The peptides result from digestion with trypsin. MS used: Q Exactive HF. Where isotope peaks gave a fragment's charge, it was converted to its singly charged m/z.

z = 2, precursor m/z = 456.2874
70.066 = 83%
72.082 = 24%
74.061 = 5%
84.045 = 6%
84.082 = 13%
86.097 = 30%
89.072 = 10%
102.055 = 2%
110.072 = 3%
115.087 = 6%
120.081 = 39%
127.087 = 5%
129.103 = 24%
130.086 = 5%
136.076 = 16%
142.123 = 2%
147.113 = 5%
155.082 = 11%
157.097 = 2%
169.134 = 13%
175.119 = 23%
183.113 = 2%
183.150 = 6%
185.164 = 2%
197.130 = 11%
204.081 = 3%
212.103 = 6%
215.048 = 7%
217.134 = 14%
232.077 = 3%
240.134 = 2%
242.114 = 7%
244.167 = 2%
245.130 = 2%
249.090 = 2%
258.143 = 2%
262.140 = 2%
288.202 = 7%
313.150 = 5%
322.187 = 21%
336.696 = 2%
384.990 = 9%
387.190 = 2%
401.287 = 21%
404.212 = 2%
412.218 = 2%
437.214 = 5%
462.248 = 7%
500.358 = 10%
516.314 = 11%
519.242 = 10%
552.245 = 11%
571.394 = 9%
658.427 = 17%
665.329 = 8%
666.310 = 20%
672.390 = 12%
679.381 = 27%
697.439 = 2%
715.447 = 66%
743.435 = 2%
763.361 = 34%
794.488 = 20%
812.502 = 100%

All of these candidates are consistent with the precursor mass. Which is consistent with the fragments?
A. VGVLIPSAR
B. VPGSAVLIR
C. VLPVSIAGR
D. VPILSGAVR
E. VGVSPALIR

B, which is VPGSAVLIR.

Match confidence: 99%
Assigned peaks: 175.119 = y1, 288.202 = y2, 401.287 = y3, 500.358 = y4, 571.394 = y5, 658.427 = y6, 715.447 = y7, 812.502 = y8, 197.130 = b2, 412.218 = b5, 697.439 = y7-H2O, 794.488 = y8-H2O, 169.134 = a2, 127.087 = int PG-CO, 155.082 = int PG, 240.134 = int SAV-H2O, 242.114 = int PGS, 258.143 = int SAV, 313.150 = int PGSA, 70.066 = Imm-P, 72.082 = Imm-V, 86.097 = Imm-L/I